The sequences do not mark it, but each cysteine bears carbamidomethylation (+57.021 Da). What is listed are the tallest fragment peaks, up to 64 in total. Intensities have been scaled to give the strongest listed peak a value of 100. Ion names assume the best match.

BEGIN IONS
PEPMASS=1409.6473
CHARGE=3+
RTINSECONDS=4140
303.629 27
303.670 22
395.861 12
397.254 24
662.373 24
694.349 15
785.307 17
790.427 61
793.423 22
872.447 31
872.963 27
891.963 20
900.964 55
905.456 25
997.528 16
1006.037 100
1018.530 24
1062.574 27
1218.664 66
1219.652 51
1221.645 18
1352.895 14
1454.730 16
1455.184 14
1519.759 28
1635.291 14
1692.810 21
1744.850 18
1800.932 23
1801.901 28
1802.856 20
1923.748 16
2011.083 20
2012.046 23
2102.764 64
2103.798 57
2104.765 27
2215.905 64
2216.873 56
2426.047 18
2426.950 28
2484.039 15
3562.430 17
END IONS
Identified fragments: none made
Assignment: not identified

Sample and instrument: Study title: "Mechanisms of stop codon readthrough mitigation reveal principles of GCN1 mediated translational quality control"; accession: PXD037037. Species listed for the study: Caenorhabditis elegans and Homo sapiens. The peptides result from digestion with trypsin. Note that the data were acquired on Q Exactive HF with HCD fragmentation.